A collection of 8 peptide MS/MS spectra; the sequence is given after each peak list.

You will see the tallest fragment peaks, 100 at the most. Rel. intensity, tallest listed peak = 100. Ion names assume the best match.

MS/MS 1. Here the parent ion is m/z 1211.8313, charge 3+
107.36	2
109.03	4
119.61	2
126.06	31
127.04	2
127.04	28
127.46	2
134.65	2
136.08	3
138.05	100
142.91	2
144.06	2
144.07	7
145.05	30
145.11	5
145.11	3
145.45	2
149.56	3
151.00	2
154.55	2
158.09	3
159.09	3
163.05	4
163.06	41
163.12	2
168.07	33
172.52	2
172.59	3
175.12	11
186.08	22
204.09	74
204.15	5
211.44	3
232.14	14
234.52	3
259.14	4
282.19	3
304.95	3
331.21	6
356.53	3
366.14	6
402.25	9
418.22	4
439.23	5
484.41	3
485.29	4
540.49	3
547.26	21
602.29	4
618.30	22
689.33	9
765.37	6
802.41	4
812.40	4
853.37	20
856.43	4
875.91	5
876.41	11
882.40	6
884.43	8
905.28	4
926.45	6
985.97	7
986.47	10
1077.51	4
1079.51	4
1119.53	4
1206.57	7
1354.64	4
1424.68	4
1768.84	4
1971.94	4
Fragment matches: 138.05 is oxonium HexNAc fragment; 204.09 is oxonium HexNAc; 168.07 is oxonium HexNAc-2H2O; 186.08 is oxonium HexNAc-H2O; 618.30 is b4; 547.26 is b3; 232.14 is b1; 175.12 is y1; 986.47 is y8-NH3; 689.33 is y5; 884.43 is Y0 2+; 144.07 is oxonium HexNAc fragment; 985.97 is Y1 2+; 765.37 is b5; 366.14 is oxonium HexHexNAc; 439.23 is y3; 204.15 is a1; 602.29 is y4; 259.14 is y2-NH3; 418.22 is b2; 802.41 is y6; 1079.51 is b8; 158.09 is y1-NH3; 136.08 is Imm-Y; 159.09 is Imm-W
Call: (+144.10)-SWEAFSN(+1864.63)LSYYTR via the M+1 peak
Assignment confidence: probable, 90%
Also possible: none
Modified residues: an iTRAQ 4-plex tag on the N-terminus and an N-glycan of composition HexNAc2Hex9 on N7 | Chemical formula: C149[13C]3H230N21[15N]O79 | Share of listed intensity explained: 56% | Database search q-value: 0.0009 | Precursor neutral mass: 3632.472 Da (M+1 peak) | Stretches of unproven order: S6-N7, Y11-T12

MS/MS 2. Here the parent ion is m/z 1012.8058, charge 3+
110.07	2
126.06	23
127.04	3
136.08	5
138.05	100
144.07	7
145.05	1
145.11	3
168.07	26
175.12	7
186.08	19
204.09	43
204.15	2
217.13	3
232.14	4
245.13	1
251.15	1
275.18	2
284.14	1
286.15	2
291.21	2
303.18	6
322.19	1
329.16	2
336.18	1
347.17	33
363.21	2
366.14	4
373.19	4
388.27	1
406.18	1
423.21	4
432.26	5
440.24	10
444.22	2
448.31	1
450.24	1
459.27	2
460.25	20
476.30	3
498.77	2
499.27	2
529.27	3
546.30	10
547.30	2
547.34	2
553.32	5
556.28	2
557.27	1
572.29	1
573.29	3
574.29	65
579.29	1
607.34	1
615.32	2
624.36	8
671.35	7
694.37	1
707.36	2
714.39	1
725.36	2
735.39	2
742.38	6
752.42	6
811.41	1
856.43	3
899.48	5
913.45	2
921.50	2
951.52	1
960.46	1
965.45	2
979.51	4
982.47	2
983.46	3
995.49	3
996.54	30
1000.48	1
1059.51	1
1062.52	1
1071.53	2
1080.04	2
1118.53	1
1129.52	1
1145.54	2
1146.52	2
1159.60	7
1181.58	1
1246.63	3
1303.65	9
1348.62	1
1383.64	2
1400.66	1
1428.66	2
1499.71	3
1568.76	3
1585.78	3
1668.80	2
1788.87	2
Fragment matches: 138.05 is oxonium HexNAc fragment; 574.29 is b4; 204.09 is oxonium HexNAc; 347.17 is b2; 996.54 is y8; 168.07 is oxonium HexNAc-2H2O; 460.25 is b3; 186.08 is oxonium HexNAc-H2O; 546.30 is a4; 440.24 is y3; 1303.65 is y11; 624.36 is y5; 671.35 is b5; 1159.60 is y9; 144.07 is oxonium HexNAc fragment; 175.12 is y1; 303.18 is y2; 752.42 is y6; 742.38 is b6; 899.48 is y7; 136.08 is Imm-Y; 553.32 is y4; 432.26 is a3; 232.14 is b1; 979.51 is y8-NH3; 423.21 is y3-NH3; 373.19 is internal-PFQ; 366.14 is oxonium HexHexNAc; 1585.78 is y14; 856.43 is b7; 217.13 is internal-PF-CO; 1568.76 is y14-NH3; 145.11 is tag ion; 1246.63 is y10; 983.46 is b9-NH3; 556.28 is b4-H2O; 110.07 is Imm-H; 444.22 is internal-PFQA; 913.45 is b8; 725.36 is b6-NH3; 204.15 is a1; 1080.04 is Y0 2+; 499.27 is y8 2+ isotope; 735.39 is y6-NH3; 498.77 is y8 2+; 1146.52 is b10-NH3; 329.16 is b2-H2O; 286.15 is y2-NH3; 982.47 is b9-H2O; 1145.54 is b10-H2O; 245.13 is internal-PF; 694.37 is internal-PFQALH; 322.19 is internal-ALH; 557.27 is b4-NH3; 607.34 is y5-NH3; 714.39 is a6; 1181.58 is Y1 2+; 1000.48 is b9; 251.15 is internal-LH; 450.24 is y7 2+; 1400.66 is y12-NH3
Call: (+144.10)-SDLNPANGSYPFQALHQR carrying about 876 Da of N-glycan of unsettled composition, taking the precursor as the M+1 isotope peak
Assignment confidence: probable, 90%
Also possible: none
Precursor neutral mass: 3035.396 Da

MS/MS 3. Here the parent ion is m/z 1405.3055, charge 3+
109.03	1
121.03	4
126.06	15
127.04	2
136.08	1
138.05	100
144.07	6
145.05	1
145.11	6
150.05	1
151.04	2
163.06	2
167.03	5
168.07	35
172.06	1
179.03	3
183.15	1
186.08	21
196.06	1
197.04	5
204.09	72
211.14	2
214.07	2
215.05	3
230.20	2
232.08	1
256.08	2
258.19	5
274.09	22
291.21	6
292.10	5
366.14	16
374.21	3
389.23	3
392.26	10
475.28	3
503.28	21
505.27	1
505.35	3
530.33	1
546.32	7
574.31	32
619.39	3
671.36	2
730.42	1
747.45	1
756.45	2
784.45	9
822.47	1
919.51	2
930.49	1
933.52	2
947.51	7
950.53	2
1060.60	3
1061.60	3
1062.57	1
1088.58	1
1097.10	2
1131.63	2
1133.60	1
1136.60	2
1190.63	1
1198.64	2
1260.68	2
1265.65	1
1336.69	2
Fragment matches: 138.05 is oxonium HexNAc fragment; 204.09 is oxonium HexNAc; 168.07 is oxonium HexNAc-2H2O; 574.31 is b4; 503.28 is b3; 186.08 is oxonium HexNAc-H2O; 366.14 is oxonium HexHexNAc; 392.26 is y2; 784.45 is b6; 546.32 is a4; 947.51 is b7; 144.07 is oxonium HexNAc fragment; 291.21 is y1; 145.11 is tag ion; 258.19 is b1; 475.28 is a3; 389.23 is b2; 1061.60 is b8 isotope; 619.39 is y4; 374.21 is internal-PLY; 505.35 is y3; 1060.60 is b8; 671.36 is b5; 230.20 is a1; 1260.68 is b10; 1198.64 is Y1 2+; 933.52 is y6; 1097.10 is Y0 2+; 756.45 is a6; 211.14 is internal-PL; 1131.63 is b9; 1133.60 is y8; 136.08 is Imm-Y; 183.15 is internal-PL-CO; 1062.57 is y7; 930.49 is b7-NH3; 747.45 is y5; 730.42 is y5-NH3
Call: (+144.10)-LMNAPLYLAEWQNITK(+144.10) with an N-glycan of about 2020 Da, composition not settled, taking the precursor as the M+1 isotope peak
Assignment confidence: probable, 90%
Also possible: none
Precursor neutral mass: 4212.895 Da

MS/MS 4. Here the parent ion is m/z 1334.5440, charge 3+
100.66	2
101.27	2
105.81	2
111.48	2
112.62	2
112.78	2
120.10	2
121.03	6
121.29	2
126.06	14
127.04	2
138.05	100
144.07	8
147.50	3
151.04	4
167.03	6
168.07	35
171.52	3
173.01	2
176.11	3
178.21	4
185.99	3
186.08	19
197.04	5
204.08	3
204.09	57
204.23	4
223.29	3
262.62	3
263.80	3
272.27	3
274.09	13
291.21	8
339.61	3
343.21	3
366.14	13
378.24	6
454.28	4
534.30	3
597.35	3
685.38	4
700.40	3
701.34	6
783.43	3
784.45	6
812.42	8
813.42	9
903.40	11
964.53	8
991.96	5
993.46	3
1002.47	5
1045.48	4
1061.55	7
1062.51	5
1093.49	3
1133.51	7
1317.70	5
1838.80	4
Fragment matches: 138.05 is oxonium HexNAc fragment; 204.09 is oxonium HexNAc; 168.07 is oxonium HexNAc-2H2O; 186.08 is oxonium HexNAc-H2O; 274.09 is oxonium NeuAc-H2O; 366.14 is oxonium HexHexNAc; 903.40 is y6; 144.07 is oxonium HexNAc fragment; 291.21 is y1; 1133.51 is y8; 378.24 is y2; 701.34 is y4; 991.96 is Y0 2+; 1002.47 is y7; 1062.51 is b9-H2O; 1093.49 is Y1 2+
Call: (+144.10)-NSSGFNVMVSDC(+57.02)YSK(+144.10) with an N-glycan of about 2019 Da, composition not settled
Assignment confidence: probable, 90%
Also possible: none
Precursor neutral mass: 4000.610 Da

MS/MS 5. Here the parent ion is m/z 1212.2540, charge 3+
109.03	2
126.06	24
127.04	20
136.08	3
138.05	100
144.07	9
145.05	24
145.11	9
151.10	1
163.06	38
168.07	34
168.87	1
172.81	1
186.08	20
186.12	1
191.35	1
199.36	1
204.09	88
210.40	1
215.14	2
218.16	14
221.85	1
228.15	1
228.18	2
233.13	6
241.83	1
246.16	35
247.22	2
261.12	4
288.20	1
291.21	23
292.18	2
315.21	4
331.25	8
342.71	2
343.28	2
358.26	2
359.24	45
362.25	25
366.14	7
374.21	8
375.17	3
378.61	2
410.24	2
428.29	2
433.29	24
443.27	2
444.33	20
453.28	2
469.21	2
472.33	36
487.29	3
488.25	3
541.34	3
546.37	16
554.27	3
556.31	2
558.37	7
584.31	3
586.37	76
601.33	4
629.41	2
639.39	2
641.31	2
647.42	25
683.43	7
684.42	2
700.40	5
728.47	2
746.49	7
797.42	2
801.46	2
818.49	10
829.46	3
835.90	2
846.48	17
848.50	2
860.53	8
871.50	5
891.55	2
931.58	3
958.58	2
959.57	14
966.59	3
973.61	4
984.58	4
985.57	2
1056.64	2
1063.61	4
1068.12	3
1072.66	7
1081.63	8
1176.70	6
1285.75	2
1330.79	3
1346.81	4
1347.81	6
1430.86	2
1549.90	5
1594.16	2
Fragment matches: 138.05 is oxonium HexNAc fragment; 204.09 is oxonium HexNAc; 586.37 is b4; 359.24 is b2; 472.33 is b3; 246.16 is b1; 168.07 is oxonium HexNAc-2H2O; 362.25 is y2; 647.42 is y5; 433.29 is y3; 291.21 is y1; 186.08 is oxonium HexNAc-H2O; 444.33 is a3; 846.48 is b6; 546.37 is y4; 959.57 is b7; 218.16 is a1; 818.49 is a6; 145.11 is tag ion; 144.07 is oxonium HexNAc fragment; 331.25 is a2; 860.53 is y7; 374.21 is internal-PYI; 683.43 is b5; 366.14 is oxonium HexHexNAc; 746.49 is y6; 1072.66 is b8; 558.37 is a4; 233.13 is internal-PY-CO; 1347.81 is y11 isotope; 700.40 is internal-PYIINV; 1346.81 is y11; 261.12 is internal-PY; 601.33 is internal-PYIIN; 973.61 is y8; 315.21 is y5-H2O 2+; 966.59 is Y0 2+; 375.17 is internal-NPY; 829.46 is b6-NH3; 488.25 is internal-LNPY; 1068.12 is Y1 2+; 931.58 is a7; 487.29 is internal-PYII; 136.08 is Imm-Y; 1285.75 is b10; 215.14 is internal-TL; 629.41 is y5-H2O; 728.47 is y6-H2O
Call: (+144.10)-TILNPYIIN(+1702.58)VTLAAK(+144.10)
Assignment confidence: probable, 90%
Also possible: none
Modified residues: an iTRAQ 4-plex tag on the N-terminus, an N-glycan of composition HexNAc2Hex8 on N9 and an iTRAQ 4-plex tag on K15 | Chemical formula: C149[13C]6H260N22[15N]2O73 | Share of listed intensity explained: 78% | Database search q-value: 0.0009 | Precursor neutral mass: 3633.740 Da | Stretches of unproven order: none

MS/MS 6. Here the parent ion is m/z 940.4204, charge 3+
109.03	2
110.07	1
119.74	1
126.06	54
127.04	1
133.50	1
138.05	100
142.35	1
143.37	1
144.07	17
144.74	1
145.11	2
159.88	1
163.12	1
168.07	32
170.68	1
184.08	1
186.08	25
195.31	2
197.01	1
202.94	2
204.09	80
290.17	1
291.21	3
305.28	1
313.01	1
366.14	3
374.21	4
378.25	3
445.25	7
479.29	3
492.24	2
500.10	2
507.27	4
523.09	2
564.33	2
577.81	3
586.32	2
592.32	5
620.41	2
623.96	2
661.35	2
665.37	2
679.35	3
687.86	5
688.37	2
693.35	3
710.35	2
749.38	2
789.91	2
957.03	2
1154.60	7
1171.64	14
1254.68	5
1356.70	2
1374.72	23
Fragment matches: 138.05 is oxonium HexNAc fragment; 204.09 is oxonium HexNAc; 168.07 is oxonium HexNAc-2H2O; 186.08 is oxonium HexNAc-H2O; 1374.72 is Y1; 144.07 is oxonium HexNAc fragment; 1171.64 is Y0; 687.86 is Y1 2+; 507.27 is b3; 378.25 is y2; 479.29 is y3; 291.21 is y1; 366.14 is oxonium HexHexNAc; 693.35 is b4; 586.32 is Y0 2+; 145.11 is tag ion; 665.37 is y4
Call: (+144.10)-TFNWTSK(+144.10) carrying about 1648 Da of N-glycan of unsettled composition
Assignment confidence: probable, 90%
Also possible: none
Precursor neutral mass: 2818.239 Da

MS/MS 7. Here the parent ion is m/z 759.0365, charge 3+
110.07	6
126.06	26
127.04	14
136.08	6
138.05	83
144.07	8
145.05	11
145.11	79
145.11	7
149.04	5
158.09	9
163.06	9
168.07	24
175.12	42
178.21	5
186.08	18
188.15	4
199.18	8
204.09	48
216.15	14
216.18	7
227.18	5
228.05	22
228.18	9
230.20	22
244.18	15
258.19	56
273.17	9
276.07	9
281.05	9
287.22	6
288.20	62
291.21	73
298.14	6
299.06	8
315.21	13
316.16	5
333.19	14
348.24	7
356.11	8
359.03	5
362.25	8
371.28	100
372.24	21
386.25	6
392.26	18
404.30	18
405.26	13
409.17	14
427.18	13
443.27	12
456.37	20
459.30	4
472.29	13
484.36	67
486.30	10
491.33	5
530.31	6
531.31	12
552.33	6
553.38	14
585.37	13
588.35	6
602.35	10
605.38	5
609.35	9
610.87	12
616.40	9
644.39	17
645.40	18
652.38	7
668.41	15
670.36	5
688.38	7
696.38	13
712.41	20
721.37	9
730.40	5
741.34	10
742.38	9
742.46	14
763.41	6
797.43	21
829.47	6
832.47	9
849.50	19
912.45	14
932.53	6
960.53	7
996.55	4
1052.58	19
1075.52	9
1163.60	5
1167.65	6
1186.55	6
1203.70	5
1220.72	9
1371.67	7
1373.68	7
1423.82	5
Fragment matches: 138.05 is oxonium HexNAc fragment; 145.11 is tag ion; 291.21 is y1; 204.09 is oxonium HexNAc; 168.07 is oxonium HexNAc-2H2O; 372.24 is b2; 712.41 is Y1 2+; 849.50 is y6; 186.08 is oxonium HexNAc-H2O; 392.26 is y2; 244.18 is b1; 610.87 is Y0 2+; 1220.72 is Y0; 832.47 is y6-NH3; 144.07 is oxonium HexNAc fragment; 960.53 is y7-NH3; 216.18 is a1; 829.47 is b6; 588.35 is y4-NH3; 605.38 is y4; 491.33 is y3; 730.40 is b5; 1423.82 is Y1
Call: (+144.10)-VQPFN(+1054.37)VTK(+144.10)
Assignment confidence: probable, 90%
Also possible: none
Modified residues: an iTRAQ 4-plex tag on the N-terminus, an N-glycan of composition HexNAc2Hex4 on N5 and an iTRAQ 4-plex tag on K8 | Chemical formula: C91[13C]6H159N15[15N]2O44 | Share of listed intensity explained: 32% | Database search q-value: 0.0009 | Precursor neutral mass: 2274.088 Da | Stretches of unproven order: P3-F4

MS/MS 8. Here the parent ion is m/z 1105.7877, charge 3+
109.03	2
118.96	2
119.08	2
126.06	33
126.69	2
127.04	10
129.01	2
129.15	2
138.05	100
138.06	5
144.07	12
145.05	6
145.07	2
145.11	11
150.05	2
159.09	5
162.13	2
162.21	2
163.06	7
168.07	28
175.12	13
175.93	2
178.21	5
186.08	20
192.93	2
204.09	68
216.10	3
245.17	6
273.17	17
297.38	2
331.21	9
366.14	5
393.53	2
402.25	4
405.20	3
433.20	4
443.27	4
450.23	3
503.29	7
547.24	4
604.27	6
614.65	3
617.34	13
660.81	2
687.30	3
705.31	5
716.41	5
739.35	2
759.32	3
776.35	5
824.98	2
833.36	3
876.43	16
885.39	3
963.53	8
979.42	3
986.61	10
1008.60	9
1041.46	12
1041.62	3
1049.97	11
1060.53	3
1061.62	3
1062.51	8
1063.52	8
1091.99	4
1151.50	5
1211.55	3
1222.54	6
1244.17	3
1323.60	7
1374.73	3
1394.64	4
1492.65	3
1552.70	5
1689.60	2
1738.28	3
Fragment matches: 138.05 is oxonium HexNAc fragment; 204.09 is oxonium HexNAc; 168.07 is oxonium HexNAc-2H2O; 186.08 is oxonium HexNAc-H2O; 273.17 is b1; 876.43 is y8; 617.34 is y6; 175.12 is y1; 144.07 is oxonium HexNAc fragment; 145.11 is tag ion; 1049.97 is Y0 2+; 331.21 is y3; 1063.52 is y9 isotope; 1062.51 is y9; 503.29 is y5; 1323.60 is y11; 245.17 is a1; 604.27 is b4; 1222.54 is y10; 159.09 is Imm-W; 716.41 is y7; 1552.70 is y14; 1151.50 is Y1 2+; 705.31 is b5; 776.35 is b6; 366.14 is oxonium HexHexNAc; 433.20 is b2; 402.25 is y4; 547.24 is b3; 1394.64 is y12; 759.32 is b6-NH3; 405.20 is a2; 687.30 is b5-H2O; 216.10 is internal-NT
Call: (+144.10)-QC(+57.02)N(+1216.42)GTATC(+57.02)WC(+57.02)VNTAGVR
Assignment confidence: probable, 90%
Also possible: none
Modified residues: an iTRAQ 4-plex tag on the N-terminus, carbamidomethylation on C2, an N-glycan of composition HexNAc2Hex5 on N3, carbamidomethylation on C8 and carbamidomethylation on C10 | Chemical formula: C127[13C]3H211N30[15N]O63S3 | Share of listed intensity explained: 70% | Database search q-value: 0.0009 | Precursor neutral mass: 3314.341 Da | Stretches of unproven order: G15-V16

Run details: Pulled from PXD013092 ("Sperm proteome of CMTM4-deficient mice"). The material is from Mus musculus. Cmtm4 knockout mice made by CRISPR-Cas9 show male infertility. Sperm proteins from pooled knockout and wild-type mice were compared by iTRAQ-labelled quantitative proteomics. Conditions of this sample: material: sperm; itraq mix: Cmtm4 knockout and wild type. The protease used was trypsin. Recorded on Q Exactive.